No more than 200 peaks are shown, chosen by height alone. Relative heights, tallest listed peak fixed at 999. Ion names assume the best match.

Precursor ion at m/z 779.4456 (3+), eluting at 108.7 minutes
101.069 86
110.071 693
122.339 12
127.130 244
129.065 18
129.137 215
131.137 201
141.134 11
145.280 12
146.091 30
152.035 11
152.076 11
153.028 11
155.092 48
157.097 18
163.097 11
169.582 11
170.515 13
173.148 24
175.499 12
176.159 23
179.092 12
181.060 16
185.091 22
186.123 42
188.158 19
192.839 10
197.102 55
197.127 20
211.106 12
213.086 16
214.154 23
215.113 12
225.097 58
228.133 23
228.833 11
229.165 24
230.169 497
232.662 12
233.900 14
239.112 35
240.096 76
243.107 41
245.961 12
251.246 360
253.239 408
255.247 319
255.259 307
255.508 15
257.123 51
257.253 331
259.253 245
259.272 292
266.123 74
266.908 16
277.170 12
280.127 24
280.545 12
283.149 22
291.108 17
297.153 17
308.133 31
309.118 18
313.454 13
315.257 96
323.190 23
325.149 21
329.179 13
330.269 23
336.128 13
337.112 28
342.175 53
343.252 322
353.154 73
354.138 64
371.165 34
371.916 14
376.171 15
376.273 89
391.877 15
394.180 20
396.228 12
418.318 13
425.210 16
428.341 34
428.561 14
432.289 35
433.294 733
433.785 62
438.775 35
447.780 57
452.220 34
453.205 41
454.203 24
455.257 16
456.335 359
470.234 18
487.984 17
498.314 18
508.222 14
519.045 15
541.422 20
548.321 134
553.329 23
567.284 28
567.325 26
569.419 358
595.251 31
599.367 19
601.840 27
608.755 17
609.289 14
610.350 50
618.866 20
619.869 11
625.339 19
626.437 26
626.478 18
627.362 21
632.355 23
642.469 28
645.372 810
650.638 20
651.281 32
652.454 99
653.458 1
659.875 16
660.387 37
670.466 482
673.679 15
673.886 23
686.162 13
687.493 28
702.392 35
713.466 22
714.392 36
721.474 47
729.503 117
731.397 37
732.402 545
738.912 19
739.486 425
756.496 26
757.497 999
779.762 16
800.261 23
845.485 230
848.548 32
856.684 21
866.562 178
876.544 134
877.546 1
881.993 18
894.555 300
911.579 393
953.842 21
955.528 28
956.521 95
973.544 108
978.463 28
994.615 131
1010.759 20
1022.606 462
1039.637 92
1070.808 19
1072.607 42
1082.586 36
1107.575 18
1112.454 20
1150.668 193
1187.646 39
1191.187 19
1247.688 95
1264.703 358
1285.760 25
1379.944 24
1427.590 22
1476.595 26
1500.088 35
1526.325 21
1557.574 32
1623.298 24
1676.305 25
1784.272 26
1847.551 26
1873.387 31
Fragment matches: y1 +K(+229.16) at 376.273, y2 +G at 433.294, y3 +N(+0.98) at 548.321, y4 +P at 645.372, y4^2+ at 323.190, y5 +S at 732.402, y6 +L at 845.485, y7 +Q at 973.544, y8 +V at 1072.607, b1 +(+229.16)-L at 343.252, b2 +I at 456.335, b3 +L at 569.419, b4 +T at 670.466, b5 +S at 757.497, b6 +H at 894.555, b6^2+ at 447.780, b7 +Q at 1022.606, b8 +Q at 1150.668, b9 +N at 1264.703, y4-H2O at 627.362, y5-H2O at 714.392, y7-H2O at 955.528, y7-NH3 at 956.521, b4-H2O at 652.454, b5-H2O at 739.486, b6-H2O at 876.544, b6-H2O^2+ at 438.775, b8-NH3^2+ at 567.325, b9-NH3 at 1247.688, b10-NH3^2+ at 673.886, a1 at 315.257, a2 at 428.341, a3 at 541.422, a4 at 642.469, a5 at 729.503, a6 at 866.562, a7 at 994.615, internal SP-CO at 157.097, internal SP at 185.091, internal SH-CO at 197.102, internal PN(+0.98) at 213.086, internal QN-CO at 215.113, internal SH at 225.097, internal VQ at 228.133, internal QN at 243.107, internal QQ at 257.123, internal HQ at 266.123, internal QLS at 329.179, internal QNV at 342.175, internal SHQ at 353.154, internal QQN at 371.165, internal HQQ at 394.180, internal TSHQ at 454.203, internal NVQL at 455.257, internal QQNV at 470.234, internal HQQN at 508.222, immonium Q at 101.069, immonium H at 110.071, whole tag at 230.169, reporter at 127.130, reporter at 129.137, reporter at 131.137, b4-H2O iso1 at 653.458, b6-H2O iso1 at 877.546
Leading candidate: (+229.16)-LILTSHQQNVQLSPN(+0.98)GK(+229.16) (very strong, 99%)
Elemental formula: C97[13C]8H176N26[15N]2O31
Theoretical neutral mass: 2335.3265 Da
Precursor error: -4.9 ppm
Cleavages seen: 16 of 16
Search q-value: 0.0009
Stretches of unproven order: none

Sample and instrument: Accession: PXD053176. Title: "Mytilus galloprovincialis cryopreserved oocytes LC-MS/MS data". The sample was taken from Mytilus galloprovincialis. Conditions of this sample: material: oocytes; multiplexed conditions: seawater control, DMSO 1.5 M, ethylene glycol 1.5 M, each cryoprotectant with flash freezing or monitored slow freezing; fraction: 7. Proteolysis: trypsin. The spectra were recorded on LTQ Orbitrap Elite.